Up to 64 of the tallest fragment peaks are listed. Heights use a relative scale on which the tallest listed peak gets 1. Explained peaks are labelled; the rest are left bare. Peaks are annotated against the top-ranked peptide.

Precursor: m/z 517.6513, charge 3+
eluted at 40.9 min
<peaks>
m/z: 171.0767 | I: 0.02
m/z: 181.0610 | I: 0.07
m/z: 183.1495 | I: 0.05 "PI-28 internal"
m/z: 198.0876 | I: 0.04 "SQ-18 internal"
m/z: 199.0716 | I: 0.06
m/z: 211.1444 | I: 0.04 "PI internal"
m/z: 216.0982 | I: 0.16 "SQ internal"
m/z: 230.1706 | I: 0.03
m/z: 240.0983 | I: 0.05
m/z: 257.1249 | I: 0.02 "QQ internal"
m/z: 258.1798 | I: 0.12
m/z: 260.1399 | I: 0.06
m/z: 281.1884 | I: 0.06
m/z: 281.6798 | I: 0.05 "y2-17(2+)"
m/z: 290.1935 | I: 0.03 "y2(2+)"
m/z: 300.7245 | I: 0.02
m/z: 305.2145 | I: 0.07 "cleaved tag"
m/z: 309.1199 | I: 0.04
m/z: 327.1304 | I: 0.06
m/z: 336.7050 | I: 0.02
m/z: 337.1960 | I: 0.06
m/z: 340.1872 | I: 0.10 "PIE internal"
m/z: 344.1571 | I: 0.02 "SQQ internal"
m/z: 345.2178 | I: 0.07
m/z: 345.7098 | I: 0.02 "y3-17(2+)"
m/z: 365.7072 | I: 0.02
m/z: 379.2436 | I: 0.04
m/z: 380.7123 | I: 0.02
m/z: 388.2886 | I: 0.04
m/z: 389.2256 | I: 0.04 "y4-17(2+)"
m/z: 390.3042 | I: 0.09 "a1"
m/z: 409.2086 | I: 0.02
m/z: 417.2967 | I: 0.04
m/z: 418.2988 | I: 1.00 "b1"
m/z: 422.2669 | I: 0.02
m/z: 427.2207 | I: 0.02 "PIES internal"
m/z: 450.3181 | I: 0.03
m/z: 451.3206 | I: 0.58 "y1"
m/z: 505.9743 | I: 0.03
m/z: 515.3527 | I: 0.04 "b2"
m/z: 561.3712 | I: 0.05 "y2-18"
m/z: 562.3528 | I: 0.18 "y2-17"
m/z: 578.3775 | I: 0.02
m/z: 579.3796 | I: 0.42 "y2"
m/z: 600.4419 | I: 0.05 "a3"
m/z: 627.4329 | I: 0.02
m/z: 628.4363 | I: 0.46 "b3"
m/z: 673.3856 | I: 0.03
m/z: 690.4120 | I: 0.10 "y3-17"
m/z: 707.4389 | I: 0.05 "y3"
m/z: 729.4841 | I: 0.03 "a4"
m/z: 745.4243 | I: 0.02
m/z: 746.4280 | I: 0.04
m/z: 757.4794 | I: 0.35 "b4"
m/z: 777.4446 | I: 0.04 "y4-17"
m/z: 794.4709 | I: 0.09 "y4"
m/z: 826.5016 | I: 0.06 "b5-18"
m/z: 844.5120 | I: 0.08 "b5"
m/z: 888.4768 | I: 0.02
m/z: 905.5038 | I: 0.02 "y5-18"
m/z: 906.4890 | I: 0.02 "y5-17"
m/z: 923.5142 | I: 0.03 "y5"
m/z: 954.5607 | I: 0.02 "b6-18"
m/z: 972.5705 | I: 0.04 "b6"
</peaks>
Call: [+304.2071]-IPIESQQK[+304.2071] (confidence 0.99)
Mods: a TMTpro tag on the N-terminus and a TMTpro tag on K8; Monoisotopic mass: 1549.9325 Da; Mass error: -0.3 ppm; Share of listed intensity explained: 80%; Bond coverage: 7 of 7; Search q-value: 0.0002; Source protein: APC membrane recruitment protein 2 (Amer2, Q8CCJ4); Taxon: Mus musculus; Precursor neutral mass: 1549.932 Da

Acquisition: The origin of the sample is Mus musculus. Sample conditions: extract: streptavidin-enriched biotinylated proteins; fraction: fraction 6. Enzyme: trypsin. Fragmentation | HCD.